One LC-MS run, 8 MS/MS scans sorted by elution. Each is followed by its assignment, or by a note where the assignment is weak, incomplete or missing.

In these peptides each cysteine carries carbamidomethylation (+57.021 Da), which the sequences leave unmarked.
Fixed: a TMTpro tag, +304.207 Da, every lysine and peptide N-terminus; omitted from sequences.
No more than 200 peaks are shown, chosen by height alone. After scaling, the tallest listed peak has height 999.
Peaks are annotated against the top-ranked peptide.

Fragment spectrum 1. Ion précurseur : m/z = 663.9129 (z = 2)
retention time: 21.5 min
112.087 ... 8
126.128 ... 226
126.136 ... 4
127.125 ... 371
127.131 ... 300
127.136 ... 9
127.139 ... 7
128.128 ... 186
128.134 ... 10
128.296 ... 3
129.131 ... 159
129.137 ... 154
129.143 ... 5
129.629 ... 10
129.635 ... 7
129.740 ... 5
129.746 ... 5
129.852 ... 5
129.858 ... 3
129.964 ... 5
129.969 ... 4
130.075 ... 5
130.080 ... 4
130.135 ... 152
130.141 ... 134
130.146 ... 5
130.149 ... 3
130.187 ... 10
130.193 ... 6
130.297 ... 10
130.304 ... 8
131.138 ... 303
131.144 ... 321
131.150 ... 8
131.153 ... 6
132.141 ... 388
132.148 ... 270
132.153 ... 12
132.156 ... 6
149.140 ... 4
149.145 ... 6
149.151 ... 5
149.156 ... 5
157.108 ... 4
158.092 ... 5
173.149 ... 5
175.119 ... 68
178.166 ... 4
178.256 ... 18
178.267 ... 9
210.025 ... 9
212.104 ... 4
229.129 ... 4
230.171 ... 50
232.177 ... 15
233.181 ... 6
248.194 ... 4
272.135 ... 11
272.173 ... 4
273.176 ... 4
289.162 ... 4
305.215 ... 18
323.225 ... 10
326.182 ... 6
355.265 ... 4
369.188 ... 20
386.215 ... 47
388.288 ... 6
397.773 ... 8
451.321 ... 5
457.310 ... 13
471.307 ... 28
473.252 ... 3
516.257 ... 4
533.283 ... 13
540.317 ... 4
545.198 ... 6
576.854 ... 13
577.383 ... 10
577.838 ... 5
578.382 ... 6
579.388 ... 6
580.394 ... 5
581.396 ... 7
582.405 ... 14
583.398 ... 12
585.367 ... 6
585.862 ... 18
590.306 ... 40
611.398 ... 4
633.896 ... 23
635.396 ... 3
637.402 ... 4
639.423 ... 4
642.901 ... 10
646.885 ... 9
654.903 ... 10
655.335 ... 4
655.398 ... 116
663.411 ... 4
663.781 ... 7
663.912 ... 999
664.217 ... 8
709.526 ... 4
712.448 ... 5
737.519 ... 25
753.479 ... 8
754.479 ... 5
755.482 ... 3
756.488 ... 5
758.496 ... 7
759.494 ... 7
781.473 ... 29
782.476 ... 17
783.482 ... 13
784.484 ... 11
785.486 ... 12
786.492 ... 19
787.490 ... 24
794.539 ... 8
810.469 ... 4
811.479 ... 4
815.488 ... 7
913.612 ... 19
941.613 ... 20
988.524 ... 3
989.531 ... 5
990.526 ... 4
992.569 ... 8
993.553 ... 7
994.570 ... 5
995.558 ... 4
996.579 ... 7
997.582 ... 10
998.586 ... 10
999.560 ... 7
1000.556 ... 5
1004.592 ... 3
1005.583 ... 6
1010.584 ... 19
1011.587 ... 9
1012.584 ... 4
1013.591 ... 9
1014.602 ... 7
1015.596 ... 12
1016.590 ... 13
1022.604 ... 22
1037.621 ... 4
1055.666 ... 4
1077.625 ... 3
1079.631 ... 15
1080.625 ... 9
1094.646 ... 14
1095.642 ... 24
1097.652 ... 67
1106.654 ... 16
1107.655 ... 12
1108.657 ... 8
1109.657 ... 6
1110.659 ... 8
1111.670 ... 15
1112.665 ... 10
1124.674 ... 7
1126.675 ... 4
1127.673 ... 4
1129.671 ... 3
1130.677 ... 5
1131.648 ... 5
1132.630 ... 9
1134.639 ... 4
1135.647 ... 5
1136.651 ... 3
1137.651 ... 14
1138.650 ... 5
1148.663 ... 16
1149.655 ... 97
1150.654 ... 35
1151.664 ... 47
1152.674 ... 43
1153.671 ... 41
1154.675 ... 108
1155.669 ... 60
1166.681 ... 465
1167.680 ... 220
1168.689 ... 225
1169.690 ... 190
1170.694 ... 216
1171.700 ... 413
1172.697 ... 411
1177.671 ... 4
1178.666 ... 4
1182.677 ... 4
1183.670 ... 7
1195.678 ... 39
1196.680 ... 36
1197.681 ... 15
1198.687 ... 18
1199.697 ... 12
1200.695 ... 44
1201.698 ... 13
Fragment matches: -
Hits: not identified

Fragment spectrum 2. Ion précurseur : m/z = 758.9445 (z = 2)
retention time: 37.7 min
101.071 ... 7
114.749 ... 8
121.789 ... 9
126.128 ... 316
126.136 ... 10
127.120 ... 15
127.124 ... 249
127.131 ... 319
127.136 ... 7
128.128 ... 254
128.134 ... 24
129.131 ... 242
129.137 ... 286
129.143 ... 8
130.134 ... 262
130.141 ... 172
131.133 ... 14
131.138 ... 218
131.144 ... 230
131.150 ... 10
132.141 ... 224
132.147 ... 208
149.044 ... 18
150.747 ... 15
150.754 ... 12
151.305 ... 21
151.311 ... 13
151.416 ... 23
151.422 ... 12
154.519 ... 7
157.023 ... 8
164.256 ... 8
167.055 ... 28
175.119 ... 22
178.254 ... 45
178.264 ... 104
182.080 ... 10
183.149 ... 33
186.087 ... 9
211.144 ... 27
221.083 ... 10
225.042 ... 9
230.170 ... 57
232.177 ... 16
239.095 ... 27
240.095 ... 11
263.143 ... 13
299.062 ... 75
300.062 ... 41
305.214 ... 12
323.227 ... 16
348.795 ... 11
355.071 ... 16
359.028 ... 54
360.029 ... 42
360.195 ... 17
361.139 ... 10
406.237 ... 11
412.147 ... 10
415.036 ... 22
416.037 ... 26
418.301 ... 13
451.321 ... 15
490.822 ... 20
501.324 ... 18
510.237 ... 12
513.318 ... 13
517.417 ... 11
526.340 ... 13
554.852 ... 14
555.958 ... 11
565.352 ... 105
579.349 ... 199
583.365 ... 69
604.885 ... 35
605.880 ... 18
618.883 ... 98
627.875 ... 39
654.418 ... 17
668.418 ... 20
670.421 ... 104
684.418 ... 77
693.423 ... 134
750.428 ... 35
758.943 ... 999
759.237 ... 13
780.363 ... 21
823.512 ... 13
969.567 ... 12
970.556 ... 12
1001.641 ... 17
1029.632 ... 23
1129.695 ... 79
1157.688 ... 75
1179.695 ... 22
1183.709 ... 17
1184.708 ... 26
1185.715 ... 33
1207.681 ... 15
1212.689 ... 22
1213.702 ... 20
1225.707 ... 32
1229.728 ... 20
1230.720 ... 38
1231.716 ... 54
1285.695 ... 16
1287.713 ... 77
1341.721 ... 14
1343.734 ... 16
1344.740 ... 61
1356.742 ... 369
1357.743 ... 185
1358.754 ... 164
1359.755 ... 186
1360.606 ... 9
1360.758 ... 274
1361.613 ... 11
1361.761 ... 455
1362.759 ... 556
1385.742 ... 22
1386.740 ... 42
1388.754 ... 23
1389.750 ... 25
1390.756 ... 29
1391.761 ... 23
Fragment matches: -
Hits: unassigned

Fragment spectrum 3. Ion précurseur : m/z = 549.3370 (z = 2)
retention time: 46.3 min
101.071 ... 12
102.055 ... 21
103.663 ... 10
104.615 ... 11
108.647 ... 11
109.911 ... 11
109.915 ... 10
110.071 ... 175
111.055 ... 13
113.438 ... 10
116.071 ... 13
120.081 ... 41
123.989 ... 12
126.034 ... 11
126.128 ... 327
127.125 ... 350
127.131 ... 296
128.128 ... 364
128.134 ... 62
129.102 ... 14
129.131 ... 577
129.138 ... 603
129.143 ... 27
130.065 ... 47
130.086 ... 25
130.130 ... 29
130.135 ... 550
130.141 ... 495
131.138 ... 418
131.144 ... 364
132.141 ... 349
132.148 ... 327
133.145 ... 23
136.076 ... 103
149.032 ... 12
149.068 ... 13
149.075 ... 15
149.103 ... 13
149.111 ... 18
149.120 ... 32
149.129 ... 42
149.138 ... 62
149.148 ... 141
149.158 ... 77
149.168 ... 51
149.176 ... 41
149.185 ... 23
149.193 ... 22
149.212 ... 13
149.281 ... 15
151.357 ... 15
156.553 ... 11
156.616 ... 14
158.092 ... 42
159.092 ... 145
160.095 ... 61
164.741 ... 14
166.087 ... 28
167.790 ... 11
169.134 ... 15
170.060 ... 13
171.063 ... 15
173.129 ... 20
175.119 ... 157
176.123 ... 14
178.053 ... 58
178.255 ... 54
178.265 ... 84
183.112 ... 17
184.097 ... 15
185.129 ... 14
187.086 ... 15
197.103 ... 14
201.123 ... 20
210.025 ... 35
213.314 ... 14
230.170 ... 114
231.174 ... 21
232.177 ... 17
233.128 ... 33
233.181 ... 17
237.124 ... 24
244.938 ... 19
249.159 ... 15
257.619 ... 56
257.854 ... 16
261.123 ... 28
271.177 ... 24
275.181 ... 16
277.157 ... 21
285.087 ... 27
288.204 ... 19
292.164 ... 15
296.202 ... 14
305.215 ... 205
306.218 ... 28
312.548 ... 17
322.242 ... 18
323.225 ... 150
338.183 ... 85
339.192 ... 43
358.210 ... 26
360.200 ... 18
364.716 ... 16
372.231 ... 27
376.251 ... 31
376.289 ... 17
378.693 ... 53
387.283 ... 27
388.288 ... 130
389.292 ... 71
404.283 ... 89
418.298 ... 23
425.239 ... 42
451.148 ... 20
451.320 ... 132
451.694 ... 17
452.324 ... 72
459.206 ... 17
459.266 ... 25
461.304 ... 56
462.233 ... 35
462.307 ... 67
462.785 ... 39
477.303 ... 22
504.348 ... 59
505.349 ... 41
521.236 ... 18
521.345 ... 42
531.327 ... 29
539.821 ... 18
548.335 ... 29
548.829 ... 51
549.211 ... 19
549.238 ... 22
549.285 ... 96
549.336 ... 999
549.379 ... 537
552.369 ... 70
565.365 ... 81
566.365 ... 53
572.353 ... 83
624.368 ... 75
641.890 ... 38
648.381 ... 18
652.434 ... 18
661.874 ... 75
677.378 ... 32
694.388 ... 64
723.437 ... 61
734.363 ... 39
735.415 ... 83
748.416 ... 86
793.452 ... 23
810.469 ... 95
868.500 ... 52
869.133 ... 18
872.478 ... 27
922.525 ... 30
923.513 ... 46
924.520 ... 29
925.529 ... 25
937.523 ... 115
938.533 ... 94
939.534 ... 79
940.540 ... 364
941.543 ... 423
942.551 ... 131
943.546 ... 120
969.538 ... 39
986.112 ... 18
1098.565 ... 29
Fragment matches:
mz,ion
126.128,tag reporter
127.125,tag reporter
127.131,tag reporter
128.128,tag reporter
128.134,tag reporter
129.131,tag reporter
129.138,tag reporter
129.143,tag reporter
130.130,tag reporter
130.135,tag reporter
130.141,tag reporter
131.138,tag reporter
131.144,tag reporter
132.141,tag reporter
132.148,tag reporter
133.145,tag reporter
136.076,imm. Y
158.092,y1-NH3
175.119,y1
176.123,y1 iso1
271.177,y2-NH3
288.204,y2
305.215,tag ion
306.218,tag ion iso1
358.210,y3-NH3
376.289,a1
404.283,b1
531.327,y5
549.336,precursor²⁺
624.368,b3
694.388,y6
723.437,b4
810.469,b5
Hits:
1. VYGVSLR | 80%
2. none of these | 20%

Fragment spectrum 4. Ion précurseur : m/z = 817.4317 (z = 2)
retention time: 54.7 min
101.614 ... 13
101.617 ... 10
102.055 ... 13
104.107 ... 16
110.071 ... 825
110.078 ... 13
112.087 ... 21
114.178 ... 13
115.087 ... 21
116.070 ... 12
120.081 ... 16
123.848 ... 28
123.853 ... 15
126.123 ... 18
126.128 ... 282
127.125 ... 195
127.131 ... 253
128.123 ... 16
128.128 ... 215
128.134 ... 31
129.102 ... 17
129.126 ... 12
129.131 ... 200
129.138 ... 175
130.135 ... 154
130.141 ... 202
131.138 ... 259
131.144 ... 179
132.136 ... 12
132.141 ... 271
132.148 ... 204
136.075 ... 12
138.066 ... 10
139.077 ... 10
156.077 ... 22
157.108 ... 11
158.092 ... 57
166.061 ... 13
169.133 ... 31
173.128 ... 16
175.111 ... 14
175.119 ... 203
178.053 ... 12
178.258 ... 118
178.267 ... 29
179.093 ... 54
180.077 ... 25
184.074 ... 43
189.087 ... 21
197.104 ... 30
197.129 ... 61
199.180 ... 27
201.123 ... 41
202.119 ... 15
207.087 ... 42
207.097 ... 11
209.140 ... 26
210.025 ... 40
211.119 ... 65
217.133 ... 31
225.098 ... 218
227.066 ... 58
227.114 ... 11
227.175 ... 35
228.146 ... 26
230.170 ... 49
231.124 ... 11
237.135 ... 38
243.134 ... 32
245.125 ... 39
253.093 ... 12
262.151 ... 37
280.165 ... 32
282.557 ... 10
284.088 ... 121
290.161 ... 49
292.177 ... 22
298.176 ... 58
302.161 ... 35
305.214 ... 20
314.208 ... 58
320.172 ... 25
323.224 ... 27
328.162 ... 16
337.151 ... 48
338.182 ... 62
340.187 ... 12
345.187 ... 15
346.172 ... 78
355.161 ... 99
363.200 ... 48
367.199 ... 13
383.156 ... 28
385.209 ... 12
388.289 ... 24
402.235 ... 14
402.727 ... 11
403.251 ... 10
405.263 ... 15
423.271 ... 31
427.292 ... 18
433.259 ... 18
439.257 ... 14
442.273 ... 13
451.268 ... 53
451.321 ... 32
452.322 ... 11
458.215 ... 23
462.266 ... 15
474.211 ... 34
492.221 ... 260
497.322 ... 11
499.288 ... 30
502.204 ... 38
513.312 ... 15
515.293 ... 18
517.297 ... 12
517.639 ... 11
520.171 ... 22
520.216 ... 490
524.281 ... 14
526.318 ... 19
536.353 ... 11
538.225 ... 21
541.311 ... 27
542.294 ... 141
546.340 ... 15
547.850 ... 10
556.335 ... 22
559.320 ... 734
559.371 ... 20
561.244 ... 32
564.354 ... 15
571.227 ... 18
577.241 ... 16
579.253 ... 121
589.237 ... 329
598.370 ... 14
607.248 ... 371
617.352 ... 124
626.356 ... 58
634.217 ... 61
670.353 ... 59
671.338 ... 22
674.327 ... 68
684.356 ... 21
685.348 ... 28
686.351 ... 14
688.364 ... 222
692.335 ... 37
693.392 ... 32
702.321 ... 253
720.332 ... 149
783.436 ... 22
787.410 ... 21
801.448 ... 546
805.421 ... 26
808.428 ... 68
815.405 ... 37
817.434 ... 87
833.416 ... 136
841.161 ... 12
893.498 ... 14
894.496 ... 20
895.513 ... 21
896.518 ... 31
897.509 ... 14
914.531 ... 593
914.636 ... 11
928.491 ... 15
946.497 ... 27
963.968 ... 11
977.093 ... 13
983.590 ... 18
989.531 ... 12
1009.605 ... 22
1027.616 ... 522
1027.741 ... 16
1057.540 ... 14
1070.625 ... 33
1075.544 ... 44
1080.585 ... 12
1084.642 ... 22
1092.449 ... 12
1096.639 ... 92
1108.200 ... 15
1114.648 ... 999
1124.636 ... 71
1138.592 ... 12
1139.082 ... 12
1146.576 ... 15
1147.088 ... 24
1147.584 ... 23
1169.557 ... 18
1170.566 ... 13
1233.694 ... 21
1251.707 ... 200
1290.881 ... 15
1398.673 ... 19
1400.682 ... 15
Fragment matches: -
Hits: no peptide assigned

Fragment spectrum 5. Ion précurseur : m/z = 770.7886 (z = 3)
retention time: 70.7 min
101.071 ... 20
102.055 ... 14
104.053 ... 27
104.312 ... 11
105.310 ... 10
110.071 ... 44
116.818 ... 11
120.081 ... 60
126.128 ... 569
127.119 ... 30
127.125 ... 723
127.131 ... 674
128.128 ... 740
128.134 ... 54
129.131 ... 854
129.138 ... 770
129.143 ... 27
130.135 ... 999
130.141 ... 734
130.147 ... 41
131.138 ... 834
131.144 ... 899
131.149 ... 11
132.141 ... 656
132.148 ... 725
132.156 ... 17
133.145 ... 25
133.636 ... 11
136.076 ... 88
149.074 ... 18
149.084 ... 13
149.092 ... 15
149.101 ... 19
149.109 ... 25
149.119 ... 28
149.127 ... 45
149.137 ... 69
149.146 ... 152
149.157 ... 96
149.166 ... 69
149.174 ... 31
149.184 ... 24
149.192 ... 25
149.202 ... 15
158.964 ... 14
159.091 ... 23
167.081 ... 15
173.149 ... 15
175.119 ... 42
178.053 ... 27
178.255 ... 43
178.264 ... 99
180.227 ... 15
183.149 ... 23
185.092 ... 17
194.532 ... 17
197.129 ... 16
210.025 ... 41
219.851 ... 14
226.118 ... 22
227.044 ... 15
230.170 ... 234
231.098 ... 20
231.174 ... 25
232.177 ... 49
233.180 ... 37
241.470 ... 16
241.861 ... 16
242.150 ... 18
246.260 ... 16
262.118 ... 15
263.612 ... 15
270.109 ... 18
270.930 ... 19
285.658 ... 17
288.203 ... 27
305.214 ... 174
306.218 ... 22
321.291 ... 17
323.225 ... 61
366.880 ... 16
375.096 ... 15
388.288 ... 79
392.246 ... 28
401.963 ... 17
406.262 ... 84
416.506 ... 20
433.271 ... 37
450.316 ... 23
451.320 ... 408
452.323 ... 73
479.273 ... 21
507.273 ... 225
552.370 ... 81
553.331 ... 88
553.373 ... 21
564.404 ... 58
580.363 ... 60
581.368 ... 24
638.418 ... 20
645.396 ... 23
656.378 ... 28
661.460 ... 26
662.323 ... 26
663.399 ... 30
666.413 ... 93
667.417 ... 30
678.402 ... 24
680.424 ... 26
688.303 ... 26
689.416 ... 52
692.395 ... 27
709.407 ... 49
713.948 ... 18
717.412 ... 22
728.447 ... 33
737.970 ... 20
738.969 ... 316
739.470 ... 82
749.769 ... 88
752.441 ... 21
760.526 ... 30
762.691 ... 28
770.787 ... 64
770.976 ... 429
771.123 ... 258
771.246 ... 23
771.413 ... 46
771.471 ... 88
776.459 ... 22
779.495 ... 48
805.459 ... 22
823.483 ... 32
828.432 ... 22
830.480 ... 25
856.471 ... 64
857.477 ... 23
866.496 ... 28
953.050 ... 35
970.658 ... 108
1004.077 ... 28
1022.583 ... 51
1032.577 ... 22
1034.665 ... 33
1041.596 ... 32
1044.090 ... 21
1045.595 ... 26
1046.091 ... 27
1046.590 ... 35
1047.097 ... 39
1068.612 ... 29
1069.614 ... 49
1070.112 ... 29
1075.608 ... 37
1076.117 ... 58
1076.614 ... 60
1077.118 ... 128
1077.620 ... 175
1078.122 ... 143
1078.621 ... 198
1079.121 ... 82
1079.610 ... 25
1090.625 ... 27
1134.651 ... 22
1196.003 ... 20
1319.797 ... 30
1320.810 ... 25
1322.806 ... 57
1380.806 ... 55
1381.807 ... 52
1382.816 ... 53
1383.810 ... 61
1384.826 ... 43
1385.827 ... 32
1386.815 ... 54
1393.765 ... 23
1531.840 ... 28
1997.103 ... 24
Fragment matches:
mz,ion
102.055,imm. E
120.081,imm. F
126.128,tag reporter
127.119,tag reporter
127.125,tag reporter
127.131,tag reporter
128.128,tag reporter
128.134,tag reporter
129.131,tag reporter
129.138,tag reporter
129.143,tag reporter
130.135,tag reporter
130.141,tag reporter
130.147,tag reporter
131.138,tag reporter
131.144,tag reporter
131.149,tag reporter
132.141,tag reporter
132.148,tag reporter
133.145,tag reporter
305.214,tag ion
306.218,tag ion iso1
406.262,b1
451.320,y1
452.323,y1 iso1
553.331,b2
580.363,y2
581.368,y2 iso1
638.418,a3
666.413,b3
667.417,b3 iso1
709.407,y3
770.787,precursor³⁺
779.495,b4
856.471,y4
857.477,y4 iso1
953.050,y10²⁺
1022.583,b6
Hits:
1. TFILNEKFEEK | 98%

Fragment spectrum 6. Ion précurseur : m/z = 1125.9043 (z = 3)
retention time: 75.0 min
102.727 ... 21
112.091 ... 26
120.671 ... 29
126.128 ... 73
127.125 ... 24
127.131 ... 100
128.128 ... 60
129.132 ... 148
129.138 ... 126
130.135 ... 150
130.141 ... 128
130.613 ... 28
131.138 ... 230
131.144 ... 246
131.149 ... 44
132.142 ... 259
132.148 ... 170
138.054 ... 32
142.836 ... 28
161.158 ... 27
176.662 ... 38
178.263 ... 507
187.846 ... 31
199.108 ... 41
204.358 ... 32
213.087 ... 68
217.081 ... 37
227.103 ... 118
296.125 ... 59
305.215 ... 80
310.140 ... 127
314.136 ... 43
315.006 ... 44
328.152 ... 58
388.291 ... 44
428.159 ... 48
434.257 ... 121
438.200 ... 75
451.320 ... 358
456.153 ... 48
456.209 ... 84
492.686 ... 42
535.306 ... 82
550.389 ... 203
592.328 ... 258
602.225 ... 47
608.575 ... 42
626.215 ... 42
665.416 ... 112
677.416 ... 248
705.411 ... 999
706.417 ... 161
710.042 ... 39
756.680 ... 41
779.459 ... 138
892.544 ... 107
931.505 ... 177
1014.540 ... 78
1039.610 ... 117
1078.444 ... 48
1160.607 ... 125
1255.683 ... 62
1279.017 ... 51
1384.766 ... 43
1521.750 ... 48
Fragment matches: -
Hits: no confident match

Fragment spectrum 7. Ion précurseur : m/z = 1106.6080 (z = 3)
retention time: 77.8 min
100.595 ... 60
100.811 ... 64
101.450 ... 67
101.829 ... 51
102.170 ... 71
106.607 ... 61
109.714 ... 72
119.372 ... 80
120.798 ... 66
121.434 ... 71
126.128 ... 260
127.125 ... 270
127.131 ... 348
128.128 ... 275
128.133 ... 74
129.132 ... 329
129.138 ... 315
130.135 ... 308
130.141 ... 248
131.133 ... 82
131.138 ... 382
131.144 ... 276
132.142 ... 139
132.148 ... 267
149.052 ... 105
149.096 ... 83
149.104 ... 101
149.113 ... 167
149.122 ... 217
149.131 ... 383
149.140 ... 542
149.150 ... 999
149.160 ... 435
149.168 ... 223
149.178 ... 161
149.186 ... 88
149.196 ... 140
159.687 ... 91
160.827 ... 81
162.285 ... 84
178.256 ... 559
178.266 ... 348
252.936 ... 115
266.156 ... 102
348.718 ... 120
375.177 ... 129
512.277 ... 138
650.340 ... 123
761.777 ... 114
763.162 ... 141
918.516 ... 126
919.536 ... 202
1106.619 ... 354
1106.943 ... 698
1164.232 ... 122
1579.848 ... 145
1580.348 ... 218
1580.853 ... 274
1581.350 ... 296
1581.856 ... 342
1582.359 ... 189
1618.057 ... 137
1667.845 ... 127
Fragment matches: -
Hits: unidentified

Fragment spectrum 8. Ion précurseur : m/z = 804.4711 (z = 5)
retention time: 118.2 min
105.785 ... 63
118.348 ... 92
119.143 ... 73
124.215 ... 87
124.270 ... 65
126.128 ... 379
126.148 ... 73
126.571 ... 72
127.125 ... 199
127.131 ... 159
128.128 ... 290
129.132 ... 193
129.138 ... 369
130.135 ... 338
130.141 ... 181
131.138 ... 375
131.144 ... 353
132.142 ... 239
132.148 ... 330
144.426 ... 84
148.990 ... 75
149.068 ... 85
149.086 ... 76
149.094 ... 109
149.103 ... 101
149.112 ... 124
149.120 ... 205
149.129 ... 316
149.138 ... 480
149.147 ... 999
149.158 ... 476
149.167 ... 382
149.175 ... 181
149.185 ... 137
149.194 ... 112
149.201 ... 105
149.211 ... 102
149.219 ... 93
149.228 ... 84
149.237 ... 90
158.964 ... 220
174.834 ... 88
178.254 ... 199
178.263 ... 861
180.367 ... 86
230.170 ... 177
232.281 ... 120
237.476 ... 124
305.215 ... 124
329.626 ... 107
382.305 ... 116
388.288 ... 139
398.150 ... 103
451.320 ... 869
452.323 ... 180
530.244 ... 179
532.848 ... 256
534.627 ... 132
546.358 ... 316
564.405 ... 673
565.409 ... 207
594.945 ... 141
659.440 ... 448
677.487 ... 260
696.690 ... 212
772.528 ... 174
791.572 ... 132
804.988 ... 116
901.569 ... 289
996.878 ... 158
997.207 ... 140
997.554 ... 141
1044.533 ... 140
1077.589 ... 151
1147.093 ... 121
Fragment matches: -
Hits: none found

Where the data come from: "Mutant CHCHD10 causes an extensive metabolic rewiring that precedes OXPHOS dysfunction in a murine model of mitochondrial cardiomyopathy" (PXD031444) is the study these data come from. The sample is from Mus musculus. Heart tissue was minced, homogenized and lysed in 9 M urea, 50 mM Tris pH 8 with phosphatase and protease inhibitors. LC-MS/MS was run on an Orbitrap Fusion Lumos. The sample: material: heart. Protease for the digest: trypsin. Data were collected with HCD fragmentation on Orbitrap Fusion Lumos.